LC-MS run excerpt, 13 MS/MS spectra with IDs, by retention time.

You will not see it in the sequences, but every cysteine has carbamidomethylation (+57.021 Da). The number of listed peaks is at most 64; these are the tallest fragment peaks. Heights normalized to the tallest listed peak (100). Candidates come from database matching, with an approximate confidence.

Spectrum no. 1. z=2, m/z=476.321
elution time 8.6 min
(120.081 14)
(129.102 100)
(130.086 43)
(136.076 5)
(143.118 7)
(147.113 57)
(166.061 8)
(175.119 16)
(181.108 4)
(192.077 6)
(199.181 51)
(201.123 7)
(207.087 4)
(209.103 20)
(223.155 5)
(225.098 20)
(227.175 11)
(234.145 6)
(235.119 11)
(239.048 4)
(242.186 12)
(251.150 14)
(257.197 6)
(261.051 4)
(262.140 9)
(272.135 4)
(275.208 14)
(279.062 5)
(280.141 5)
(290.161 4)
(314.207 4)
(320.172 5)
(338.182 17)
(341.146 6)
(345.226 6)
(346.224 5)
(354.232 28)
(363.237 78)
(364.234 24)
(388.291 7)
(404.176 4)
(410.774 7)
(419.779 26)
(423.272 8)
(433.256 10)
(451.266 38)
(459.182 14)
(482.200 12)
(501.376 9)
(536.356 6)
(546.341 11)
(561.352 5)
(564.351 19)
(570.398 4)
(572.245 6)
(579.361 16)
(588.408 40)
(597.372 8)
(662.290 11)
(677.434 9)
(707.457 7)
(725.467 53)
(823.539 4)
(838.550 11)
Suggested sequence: ILHSLLKK
Probability correct: 95%
Calculated monoisotopic mass: 950.6277 Da; Neutral mass: 950.627 Da
Interpreted peaks: 129.102 y1-H2O+ | 130.086 y1-NH3+ | 147.113 y1+ | 199.181 a2+ | 201.123 internal SL | 207.087 internal HS-H2O | 223.155 internal LH-CO | 225.098 internal HS | 227.175 b2+ | 242.186 internal LK | 251.150 internal LH | 257.197 y2-H2O+ | 275.208 y2+ | 314.207 internal SLL | 320.172 internal LHS-H2O | 338.182 internal LHS | 346.224 b3-H2O+ | 354.232 y6-H2O++ | 363.237 y6++ | 364.234 b3+ | 388.291 y3+ | 410.774 y7-H2O++ | 419.779 y7++ | 423.272 a4+ | 433.256 b4-H2O+ | 451.266 b4+ | 501.376 y4+ | 536.356 a5+ | 546.341 b5-H2O+ | 564.351 b5+ | 570.398 y5-H2O+ | 588.408 y5+ | 677.434 b6+ | 707.457 y6-H2O+ | 725.467 y6+ | 838.550 y7+

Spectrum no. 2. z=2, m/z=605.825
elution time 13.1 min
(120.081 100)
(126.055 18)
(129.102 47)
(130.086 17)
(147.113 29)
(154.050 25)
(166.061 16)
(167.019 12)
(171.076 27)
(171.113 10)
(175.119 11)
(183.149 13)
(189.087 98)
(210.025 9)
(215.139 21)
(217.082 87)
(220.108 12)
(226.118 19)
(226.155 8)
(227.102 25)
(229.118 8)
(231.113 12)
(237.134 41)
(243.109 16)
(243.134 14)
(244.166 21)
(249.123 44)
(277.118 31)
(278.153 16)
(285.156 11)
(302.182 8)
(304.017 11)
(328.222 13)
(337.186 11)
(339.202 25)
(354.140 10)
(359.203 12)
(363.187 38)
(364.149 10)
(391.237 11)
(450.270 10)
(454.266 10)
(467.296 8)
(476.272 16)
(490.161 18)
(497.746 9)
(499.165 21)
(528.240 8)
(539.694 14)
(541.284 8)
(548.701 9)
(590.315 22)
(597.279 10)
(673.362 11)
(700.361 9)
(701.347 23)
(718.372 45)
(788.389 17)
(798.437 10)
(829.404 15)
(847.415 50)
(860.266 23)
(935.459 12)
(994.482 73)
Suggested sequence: IGNQDTKPLQP
Probability correct: 90%
Calculated monoisotopic mass: 1209.6354 Da; From protein: Developmental pluripotency-associated protein 3 (DPPA3, Q6W0C5); Species: Homo sapiens; Neutral mass: 1209.635 Da
Interpreted peaks: 171.113 b2+ | 226.118 y2-H2O+ | 227.102 y2-NH3+ | 285.156 b3+ | 339.202 y3-H2O+ | 454.266 y4+ | 528.240 b5+ | 798.437 y7+
Probable second peptide in the scan: SEFEQNLSEK, charge 2, m/z 605.78; its peaks: 147.113 y1+ | 217.082 b2+ | 363.187 y3+ | 364.149 b3+ | 476.272 y4+ | 590.315 y5+ | 718.372 y6+ | 847.415 y7+ | 994.482 y8+

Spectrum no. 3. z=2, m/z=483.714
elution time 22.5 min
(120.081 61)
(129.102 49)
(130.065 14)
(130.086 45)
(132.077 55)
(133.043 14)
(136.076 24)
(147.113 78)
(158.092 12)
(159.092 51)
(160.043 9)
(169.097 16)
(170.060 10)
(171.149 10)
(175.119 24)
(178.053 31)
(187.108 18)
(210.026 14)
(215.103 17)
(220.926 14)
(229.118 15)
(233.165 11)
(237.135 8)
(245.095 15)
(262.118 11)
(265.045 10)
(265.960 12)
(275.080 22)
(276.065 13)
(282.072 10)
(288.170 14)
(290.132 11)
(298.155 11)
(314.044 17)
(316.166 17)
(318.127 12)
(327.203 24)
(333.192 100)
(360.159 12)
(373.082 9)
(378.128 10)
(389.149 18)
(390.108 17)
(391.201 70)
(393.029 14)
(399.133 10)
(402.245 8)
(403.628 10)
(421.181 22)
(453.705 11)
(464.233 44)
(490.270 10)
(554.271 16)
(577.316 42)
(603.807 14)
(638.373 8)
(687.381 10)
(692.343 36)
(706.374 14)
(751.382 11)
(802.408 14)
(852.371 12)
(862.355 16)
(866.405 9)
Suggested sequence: NCDLMWK
Probability correct: 99%
Calculated monoisotopic mass: 965.4099 Da; From protein: Dihydropteridine reductase (QDPR, P09417); Species: Homo sapiens; Neutral mass: 965.413 Da
Interpreted peaks: 129.102 y1-H2O+ | 130.086 y1-NH3+ | 133.043 imm. C(cam) | 147.113 y1+ | 159.092 imm. W | 275.080 b2+ | 316.166 y2-NH3+ | 333.192 y2+ | 360.159 internal DLM | 373.082 b3-NH3+ | 389.149 internal CDL | 390.108 b3+ | 464.233 y3+ | 577.316 y4+ | 692.343 y5+ | 852.371 y6+
Probable second peptide in the scan: VDFNVPM[Oxidation]K, charge 2, m/z 483.24; its peaks: 215.103 b2+ | 391.201 y3+ | 490.270 y4+ | 751.382 y6+ | 866.405 y7+

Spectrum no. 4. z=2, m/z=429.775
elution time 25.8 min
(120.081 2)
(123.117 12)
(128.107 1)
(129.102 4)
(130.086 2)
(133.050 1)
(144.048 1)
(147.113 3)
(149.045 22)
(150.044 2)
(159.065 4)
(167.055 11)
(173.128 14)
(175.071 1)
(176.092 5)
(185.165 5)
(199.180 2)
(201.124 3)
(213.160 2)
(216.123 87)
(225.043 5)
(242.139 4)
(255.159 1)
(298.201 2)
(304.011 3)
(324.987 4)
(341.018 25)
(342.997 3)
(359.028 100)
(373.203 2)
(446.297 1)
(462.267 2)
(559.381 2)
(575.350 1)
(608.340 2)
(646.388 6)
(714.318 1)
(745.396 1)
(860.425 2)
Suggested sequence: LVALLSSR
Probability correct: 90%
Calculated monoisotopic mass: 857.5335 Da; From protein: Bcl-2-like protein 10 (BCL2L10, Q9HD36); Species: Homo sapiens; Neutral mass: 857.535 Da
Interpreted peaks: 185.165 a2+ | 213.160 b2+ | 462.267 y4+ | 575.350 y5+ | 646.388 y6+

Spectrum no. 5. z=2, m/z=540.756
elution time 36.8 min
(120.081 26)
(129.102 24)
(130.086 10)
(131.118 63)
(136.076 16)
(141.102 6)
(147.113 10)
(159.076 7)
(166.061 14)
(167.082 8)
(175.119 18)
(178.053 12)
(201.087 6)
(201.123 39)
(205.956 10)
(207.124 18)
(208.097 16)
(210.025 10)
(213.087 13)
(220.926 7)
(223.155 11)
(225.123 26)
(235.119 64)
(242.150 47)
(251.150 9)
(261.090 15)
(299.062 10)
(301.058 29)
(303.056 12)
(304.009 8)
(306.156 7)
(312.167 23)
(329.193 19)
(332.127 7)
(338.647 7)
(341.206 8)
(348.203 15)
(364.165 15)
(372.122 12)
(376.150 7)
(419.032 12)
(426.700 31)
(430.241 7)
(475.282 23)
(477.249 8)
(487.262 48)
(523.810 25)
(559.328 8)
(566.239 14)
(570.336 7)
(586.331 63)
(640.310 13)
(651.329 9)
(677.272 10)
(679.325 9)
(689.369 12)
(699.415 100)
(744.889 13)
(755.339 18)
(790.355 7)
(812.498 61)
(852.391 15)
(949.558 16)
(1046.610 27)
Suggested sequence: DIPDYLCGK
Probability correct: 90%
Calculated monoisotopic mass: 1079.4957 Da; From protein: E3 ubiquitin-protein ligase CHIP (STUB1, Q9UNE7); Species: Homo sapiens; Neutral mass: 1079.497 Da
Interpreted peaks: 129.102 y1-H2O+ | 130.086 y1-NH3+ | 136.076 imm. Y | 147.113 y1+ | 201.123 a2+ | 364.165 y3+ | 426.700 y7++ | 477.249 y4+ | 640.310 y5+ | 755.339 y6+ | 852.391 y7+
Probable second peptide in the scan: LQMEAPHIIVGTPGR, charge 3, m/z 540.30; its peaks: 175.119 y1+ | 242.150 b2+ | 329.193 y3+ | 430.241 y4+ | 487.262 y5+ | 586.331 y6+ | 699.415 y7+ | 812.498 y8+ | 949.558 y9+ | 1046.610 y10+

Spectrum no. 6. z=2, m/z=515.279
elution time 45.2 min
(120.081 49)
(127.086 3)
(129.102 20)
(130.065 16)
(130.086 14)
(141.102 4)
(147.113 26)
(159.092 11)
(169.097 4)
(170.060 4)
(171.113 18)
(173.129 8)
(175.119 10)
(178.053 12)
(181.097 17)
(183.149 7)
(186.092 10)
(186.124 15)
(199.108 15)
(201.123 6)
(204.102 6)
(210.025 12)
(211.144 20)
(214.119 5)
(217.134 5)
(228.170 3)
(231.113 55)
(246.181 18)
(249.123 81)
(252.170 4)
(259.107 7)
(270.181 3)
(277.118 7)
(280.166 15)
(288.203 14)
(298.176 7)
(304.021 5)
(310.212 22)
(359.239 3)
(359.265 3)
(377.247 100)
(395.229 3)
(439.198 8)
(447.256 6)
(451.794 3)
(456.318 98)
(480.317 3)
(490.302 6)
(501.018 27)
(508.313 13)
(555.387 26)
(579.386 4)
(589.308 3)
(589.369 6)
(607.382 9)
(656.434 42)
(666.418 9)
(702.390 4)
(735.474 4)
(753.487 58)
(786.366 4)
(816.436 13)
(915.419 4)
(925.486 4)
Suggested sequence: NVNLWDLR
Probability correct: 90%
Calculated monoisotopic mass: 1028.5403 Da; From protein: F-box/WD repeat-containing protein 9 (FBXW9, Q5XUX1); Species: Homo sapiens; Neutral mass: 1028.543 Da
Interpreted peaks: 159.092 imm. W | 175.119 y1+ | 186.124 a2+ | 214.119 b2+ | 288.203 y2+ | 589.308 y4+ | 702.390 y5+ | 816.436 y6+

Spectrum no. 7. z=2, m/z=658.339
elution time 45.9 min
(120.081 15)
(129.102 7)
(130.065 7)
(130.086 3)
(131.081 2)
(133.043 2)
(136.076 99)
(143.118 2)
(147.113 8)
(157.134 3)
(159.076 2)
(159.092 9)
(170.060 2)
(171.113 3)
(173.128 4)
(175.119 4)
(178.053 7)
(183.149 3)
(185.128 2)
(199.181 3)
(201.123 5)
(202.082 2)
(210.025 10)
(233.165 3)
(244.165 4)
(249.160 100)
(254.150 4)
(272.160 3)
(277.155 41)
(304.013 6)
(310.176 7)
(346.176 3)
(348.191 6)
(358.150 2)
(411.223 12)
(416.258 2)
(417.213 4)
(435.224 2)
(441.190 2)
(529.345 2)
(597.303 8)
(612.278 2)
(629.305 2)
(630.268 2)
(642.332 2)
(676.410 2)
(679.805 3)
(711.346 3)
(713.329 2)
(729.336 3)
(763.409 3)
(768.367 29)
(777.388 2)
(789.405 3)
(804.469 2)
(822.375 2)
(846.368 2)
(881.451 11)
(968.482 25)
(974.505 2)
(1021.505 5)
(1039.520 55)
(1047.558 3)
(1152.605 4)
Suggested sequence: YLASLGNWTYK
Probability correct: 99%
Calculated monoisotopic mass: 1314.6608 Da; From protein: Zinc finger protein 840 (ZNF840P, A6NDX5); Species: Homo sapiens; Neutral mass: 1314.663 Da
Interpreted peaks: 129.102 y1-H2O+ | 130.086 y1-NH3+ | 131.081 internal AS-CO | 136.076 imm. Y | 147.113 y1+ | 157.134 internal LA-CO | 159.076 internal AS | 159.092 imm. W | 173.128 internal SL-CO | 185.128 internal LA | 201.123 internal SL | 249.160 a2+ | 254.150 internal LAS-H2O | 272.160 internal LAS | 277.155 b2+ | 310.176 y2+ | 348.191 b3+ | 358.150 internal GNW | 411.223 y3+ | 417.213 b4-H2O+ | 435.224 b4+ | 597.303 y4+ | 711.346 y5+ | 768.367 y6+ | 881.451 y7+ | 968.482 y8+ | 1021.505 y9-H2O+ | 1039.520 y9+ | 1152.605 y10+
Probable second peptide in the scan: GIVNEQFLLQR, charge 2, m/z 658.87; its peaks: 171.113 b2+ | 175.119 y1+ | 416.258 y3+ | 529.345 y4+ | 676.410 y5+ | 804.469 y6+ | 1047.558 y8+

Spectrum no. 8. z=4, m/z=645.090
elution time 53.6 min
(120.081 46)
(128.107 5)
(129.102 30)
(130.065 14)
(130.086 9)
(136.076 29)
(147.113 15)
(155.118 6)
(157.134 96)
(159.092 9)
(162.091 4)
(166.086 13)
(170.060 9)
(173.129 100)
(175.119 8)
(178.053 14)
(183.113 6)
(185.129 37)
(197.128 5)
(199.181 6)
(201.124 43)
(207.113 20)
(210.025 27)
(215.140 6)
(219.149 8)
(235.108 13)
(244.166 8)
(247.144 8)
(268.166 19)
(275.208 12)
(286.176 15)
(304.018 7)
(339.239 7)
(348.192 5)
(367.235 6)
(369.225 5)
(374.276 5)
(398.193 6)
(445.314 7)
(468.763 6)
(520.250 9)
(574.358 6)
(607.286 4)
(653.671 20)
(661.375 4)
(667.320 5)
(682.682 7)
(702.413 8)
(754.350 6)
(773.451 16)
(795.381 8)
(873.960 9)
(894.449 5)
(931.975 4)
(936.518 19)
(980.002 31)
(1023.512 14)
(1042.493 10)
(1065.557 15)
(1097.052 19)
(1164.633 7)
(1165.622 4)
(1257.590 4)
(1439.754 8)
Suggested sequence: AITVFSPDGHLFQVEYAQEAVKK
Probability correct: 99%
Calculated monoisotopic mass: 2576.3275 Da; Neutral mass: 2576.331 Da
Interpreted peaks: 120.081 imm. F | 129.102 y1-H2O+ | 130.086 y1-NH3+ | 136.076 imm. Y | 147.113 y1+ | 157.134 a2+ | 173.129 internal TV-CO | 183.113 internal TV-H2O | 185.129 b2+ | 197.128 internal IT-H2O | 201.124 internal TV | 207.113 internal FS-CO | 215.140 internal IT | 219.149 internal VF-CO | 235.108 internal FS | 247.144 internal VF | 268.166 b3-H2O+ | 275.208 y2+ | 286.176 b3+ | 348.192 internal TVF | 367.235 b4-H2O+ | 374.276 y3+ | 445.314 y4+ | 468.763 y8++ | 520.250 internal PDGHL | 574.358 y5+ | 653.671 y17+++ | 667.320 internal PDGHLF | 682.682 y18+++ | 702.413 y6+ | 773.451 y7+ | 873.960 y15++ | 936.518 y8+ | 980.002 y17++ | 1023.512 y18++ | 1065.557 y9+ | 1097.052 y19++ | 1164.633 y10+ | 1439.754 y12+

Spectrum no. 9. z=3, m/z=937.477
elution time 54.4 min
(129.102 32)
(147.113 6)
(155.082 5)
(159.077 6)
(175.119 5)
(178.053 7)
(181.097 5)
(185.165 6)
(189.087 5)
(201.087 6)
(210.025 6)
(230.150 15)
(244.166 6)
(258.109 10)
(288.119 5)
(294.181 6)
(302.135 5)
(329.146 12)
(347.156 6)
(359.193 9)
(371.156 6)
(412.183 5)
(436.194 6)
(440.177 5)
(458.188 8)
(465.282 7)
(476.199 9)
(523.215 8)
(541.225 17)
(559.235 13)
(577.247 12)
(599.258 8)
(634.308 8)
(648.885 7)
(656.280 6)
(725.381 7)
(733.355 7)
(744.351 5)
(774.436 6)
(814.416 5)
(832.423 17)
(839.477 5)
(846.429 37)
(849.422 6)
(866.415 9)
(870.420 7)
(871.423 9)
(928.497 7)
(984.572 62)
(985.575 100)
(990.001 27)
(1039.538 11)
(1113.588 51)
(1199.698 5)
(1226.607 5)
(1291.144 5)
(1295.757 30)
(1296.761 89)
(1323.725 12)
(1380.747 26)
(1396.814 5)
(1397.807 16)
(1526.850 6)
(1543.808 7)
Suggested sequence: TKECTIVPSNHYGPIPGIPVGTMWR
Probability correct: 90%
Calculated monoisotopic mass: 2809.4044 Da; From protein: E3 ubiquitin-protein ligase UHRF1 (UHRF1, Q96T88); Species: Homo sapiens; Neutral mass: 2809.409 Da
Interpreted peaks: 175.119 y1+ | 230.150 b2+ | 359.193 b3+ | 436.194 internal PSNH | 476.199 internal GTMW | 599.258 internal PSNHY | 634.308 b11++ | 656.280 internal PSNHYG | 733.355 b6+ | 744.351 b13++ | 814.416 b7-H2O+ | 832.423 b7+ | 846.429 y7+ | 849.422 b15++ | 990.001 y18++ | 1039.538 y19++ | 1113.588 y10+ | 1226.607 y22++ | 1291.144 y23++ | 1323.725 y12+ | 1380.747 y13+ | 1543.808 y14+

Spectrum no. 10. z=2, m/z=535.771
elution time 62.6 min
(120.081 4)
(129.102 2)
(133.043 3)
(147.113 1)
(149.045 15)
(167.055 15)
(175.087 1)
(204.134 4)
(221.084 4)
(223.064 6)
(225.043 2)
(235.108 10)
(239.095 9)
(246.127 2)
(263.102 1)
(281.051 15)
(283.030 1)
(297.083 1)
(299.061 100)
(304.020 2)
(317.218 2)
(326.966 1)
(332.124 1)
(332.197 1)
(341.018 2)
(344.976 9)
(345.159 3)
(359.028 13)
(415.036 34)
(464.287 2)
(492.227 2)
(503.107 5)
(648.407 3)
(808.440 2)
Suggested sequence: DFCLAFIGK
Probability correct: 90%
Calculated monoisotopic mass: 1069.5267 Da; From protein: NACHT, LRR and PYD domains-containing protein 7 (NLRP7, Q8WX94); Species: Homo sapiens; Neutral mass: 1069.527 Da
Interpreted peaks: 120.081 imm. F | 129.102 y1-H2O+ | 133.043 imm. C(cam) | 147.113 y1+ | 204.134 y2+ | 235.108 a2+ | 263.102 b2+ | 317.218 y3+ | 464.287 y4+ | 648.407 y6+ | 808.440 y7+

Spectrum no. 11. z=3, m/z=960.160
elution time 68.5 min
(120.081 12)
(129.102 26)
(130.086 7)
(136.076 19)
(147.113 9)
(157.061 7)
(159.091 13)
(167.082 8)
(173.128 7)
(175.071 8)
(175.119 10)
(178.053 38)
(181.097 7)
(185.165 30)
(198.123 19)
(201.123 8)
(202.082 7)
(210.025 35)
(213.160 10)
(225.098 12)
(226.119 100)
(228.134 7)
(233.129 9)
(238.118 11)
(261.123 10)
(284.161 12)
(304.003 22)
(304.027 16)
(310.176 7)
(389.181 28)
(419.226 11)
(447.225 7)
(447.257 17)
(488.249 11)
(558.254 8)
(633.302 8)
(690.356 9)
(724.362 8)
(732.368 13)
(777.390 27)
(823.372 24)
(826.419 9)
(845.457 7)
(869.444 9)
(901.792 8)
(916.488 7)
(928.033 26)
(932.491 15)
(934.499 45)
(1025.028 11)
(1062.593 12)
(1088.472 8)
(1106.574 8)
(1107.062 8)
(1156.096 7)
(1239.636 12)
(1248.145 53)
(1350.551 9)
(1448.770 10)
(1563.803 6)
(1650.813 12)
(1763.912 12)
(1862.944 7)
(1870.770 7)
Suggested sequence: GTPQPSVYWVLSDGTEVKPLQFTNSK
Probability correct: 99%
Calculated monoisotopic mass: 2877.4549 Da; From protein: Immunoglobulin superfamily member 10 (IGSF10, Q6WRI0); Species: Homo sapiens; Neutral mass: 2877.458 Da
Interpreted peaks: 120.081 imm. F | 129.102 y1-H2O+ | 130.086 y1-NH3+ | 136.076 imm. Y | 147.113 y1+ | 159.091 imm. W | 228.134 a3+ | 238.118 b3-H2O+ | 284.161 internal PSV | 419.226 y7++ | 447.225 internal PSVY | 633.302 internal PSVYW | 724.362 y6+ | 732.368 internal PSVYWV | 916.488 y8-H2O+ | 934.499 y8+ | 1025.028 y18++ | 1062.593 y9+ | 1106.574 y19++ | 1156.096 y20++ | 1239.636 y22-NH3++ | 1248.145 y22++ | 1448.770 y13+ | 1563.803 y14+ | 1763.912 y16+

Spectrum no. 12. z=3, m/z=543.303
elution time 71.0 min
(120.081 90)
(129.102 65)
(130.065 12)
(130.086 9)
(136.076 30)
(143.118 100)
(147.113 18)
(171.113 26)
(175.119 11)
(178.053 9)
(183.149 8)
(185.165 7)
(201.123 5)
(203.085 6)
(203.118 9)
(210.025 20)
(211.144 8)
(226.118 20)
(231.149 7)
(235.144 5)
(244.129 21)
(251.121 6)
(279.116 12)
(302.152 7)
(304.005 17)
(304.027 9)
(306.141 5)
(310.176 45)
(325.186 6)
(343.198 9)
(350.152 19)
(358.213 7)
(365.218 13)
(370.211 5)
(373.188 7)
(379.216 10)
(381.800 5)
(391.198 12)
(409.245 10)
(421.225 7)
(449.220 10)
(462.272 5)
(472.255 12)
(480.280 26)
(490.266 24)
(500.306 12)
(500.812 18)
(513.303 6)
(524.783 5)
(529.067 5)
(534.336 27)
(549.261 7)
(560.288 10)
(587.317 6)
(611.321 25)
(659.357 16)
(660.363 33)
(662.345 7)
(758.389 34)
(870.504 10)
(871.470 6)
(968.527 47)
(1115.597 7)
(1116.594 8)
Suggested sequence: GLVDKFPLFMAVYK
Probability correct: 99%
Calculated monoisotopic mass: 1626.8844 Da; From protein: Glycerol-3-phosphate dehydrogenase [NAD(+)], cytoplasmic (GPD1, P21695); Species: Homo sapiens; Neutral mass: 1626.887 Da
Interpreted peaks: 120.081 imm. F | 129.102 y1-H2O+ | 130.086 y1-NH3+ | 136.076 imm. Y | 143.118 a2+ | 147.113 y1+ | 171.113 b2+ | 183.149 internal PL-CO | 203.085 internal MA | 211.144 internal PL | 244.129 internal DK | 251.121 internal FM-CO | 279.116 internal FM | 302.152 internal MAV | 310.176 y2+ | 343.198 internal VDK | 350.152 internal FMA | 358.213 internal FPL | 370.211 b7-H2O++ | 379.216 b7++ | 391.198 internal DKF | 409.245 y3+ | 449.220 internal FMAV | 462.272 y4-H2O+ | 480.280 y4+ | 490.266 internal VDKF | 513.303 b5+ | 560.288 internal PLFMA | 611.321 y5+ | 659.357 internal PLFMAV | 758.389 y6+ | 870.504 b8+ | 871.470 y7+ | 968.527 y8+ | 1115.597 y9+ | 1116.594 y9+ iso1

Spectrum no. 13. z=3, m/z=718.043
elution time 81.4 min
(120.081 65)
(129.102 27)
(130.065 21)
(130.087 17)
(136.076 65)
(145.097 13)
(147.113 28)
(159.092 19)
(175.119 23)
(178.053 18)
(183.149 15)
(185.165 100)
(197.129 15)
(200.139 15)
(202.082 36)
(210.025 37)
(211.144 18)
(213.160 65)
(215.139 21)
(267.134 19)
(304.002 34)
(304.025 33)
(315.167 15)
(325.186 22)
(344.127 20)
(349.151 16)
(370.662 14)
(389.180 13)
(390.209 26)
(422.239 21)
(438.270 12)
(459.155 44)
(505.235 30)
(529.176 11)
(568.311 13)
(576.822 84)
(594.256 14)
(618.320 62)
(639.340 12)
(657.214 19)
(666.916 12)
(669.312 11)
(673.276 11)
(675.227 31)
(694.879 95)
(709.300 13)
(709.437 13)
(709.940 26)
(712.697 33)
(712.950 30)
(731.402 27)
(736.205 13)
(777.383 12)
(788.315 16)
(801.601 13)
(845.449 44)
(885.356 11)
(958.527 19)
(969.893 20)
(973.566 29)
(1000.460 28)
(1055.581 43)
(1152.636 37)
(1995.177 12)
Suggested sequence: LVLPMDDSEPPLNLLDNTR
Probability correct: 90%
Calculated monoisotopic mass: 2151.0882 Da; From protein: Sodium/hydrogen exchanger 6 (SLC9A6, Q92581); Species: Homo sapiens; Neutral mass: 2151.107 Da
Interpreted peaks: 175.119 y1+ | 185.165 a2+ | 213.160 b2+ | 325.186 internal PLN | 344.127 internal PMD | 390.209 y3+ | 422.239 internal PPLN | 438.270 internal PLNL | 459.155 internal PMDD | 505.235 y4+ | 568.311 y10-NH3++ | 576.822 y10++ | 618.320 y5+ | 675.227 internal PMDDSE | 731.402 y6+ | 845.449 y7+ | 958.527 y8+ | 1000.460 b9+ | 1055.581 y9+ | 1152.636 y10+

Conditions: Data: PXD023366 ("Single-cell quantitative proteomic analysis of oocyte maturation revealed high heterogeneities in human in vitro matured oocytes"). This one is from Homo sapiens. Single-cell label-free proteomics compared human oocytes at the germinal vesicle (immature) stage with metaphase II oocytes matured in vitro or in vivo, to describe protein changes during maturation and heterogeneity of in vitro matured oocytes. Several oocytes were often taken from the same donor. The sample: material: oocyte (single cell); time: metaphase II; treatment: in vitro maturation. Proteolytic enzyme: trypsin. The peptide ions were fragmented by HCD; the mass spectrometer was Q Exactive HF.